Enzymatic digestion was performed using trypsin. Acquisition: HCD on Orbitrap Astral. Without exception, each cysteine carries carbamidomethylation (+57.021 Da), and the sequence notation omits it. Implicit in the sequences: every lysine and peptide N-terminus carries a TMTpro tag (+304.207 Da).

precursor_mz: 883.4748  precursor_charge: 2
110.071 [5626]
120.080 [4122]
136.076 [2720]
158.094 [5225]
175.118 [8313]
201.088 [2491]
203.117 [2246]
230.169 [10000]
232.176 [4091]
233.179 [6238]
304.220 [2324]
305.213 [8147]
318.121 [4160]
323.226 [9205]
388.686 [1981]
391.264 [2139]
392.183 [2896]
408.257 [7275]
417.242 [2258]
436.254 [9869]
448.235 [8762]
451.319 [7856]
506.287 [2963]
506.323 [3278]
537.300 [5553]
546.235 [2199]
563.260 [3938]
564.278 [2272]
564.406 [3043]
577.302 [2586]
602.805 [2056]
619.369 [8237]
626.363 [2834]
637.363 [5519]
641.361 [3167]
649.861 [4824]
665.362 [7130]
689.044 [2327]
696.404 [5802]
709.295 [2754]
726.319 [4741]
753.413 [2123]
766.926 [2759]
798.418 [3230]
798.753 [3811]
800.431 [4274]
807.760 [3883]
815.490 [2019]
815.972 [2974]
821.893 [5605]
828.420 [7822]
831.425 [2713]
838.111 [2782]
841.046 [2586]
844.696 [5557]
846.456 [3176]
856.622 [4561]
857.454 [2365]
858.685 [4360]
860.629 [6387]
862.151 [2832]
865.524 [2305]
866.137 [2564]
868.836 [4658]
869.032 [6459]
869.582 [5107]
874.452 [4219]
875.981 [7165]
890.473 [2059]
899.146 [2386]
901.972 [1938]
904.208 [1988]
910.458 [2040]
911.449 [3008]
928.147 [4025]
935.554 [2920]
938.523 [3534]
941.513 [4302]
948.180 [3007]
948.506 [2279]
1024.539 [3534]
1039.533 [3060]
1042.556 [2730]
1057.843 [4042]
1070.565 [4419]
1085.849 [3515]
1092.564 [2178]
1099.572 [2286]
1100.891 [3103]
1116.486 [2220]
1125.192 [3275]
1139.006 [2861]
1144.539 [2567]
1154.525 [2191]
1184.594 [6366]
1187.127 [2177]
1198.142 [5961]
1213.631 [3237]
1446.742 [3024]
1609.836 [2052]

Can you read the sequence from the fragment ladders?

Given a precursor m/z of 883.4748 and a charge of 2+, the neutral mass equals 1764.935 Da.

Reading from the C-terminal end, the y series starts at water plus a proton (19.018):
y1 451.319: +432.301 = K(+304.21)
y3 696.404: +245.085 = a mass that would fit M + N
y5 938.523: +242.119 = a mass that would fit E + L/I, or N + Q
MH+ minus the last y ion: 827.42 = residues left unassigned

We read the b series from the N-terminus, starting from a proton (1.007):
b1 436.254: +435.247 = M with the terminal +304.21
b2 537.300: +101.046 = T
b3 665.362: +128.062 = Q
b4 828.420: +163.058 = Y
b5 941.513: +113.093 = L/I
b6 1070.565: +129.052 = E
b7 1184.594: +114.029 = N
Remaining mass between the last b ion and MH+ - H2O: 563.34 = a mass that would fit K(+304.21) + M

The complement of y 451.319 lies 131.04 from b 1184.594: M

Peptide matched to the spectrum: MTQYLENMK, computed mass 1764.940 Da. The ladders do not distinguish L from I.

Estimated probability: 99%
Annotated peaks: b1 436.25, intact tag 305.21, y1 451.32, b4 828.42, a1 408.26, b3 665.36, b7 1184.59, y3 696.40, b2 537.30, a3 637.36, b6 1070.57, b5 941.51, a4 800.43, y5 938.52, a6 1042.56, imm Y 136.08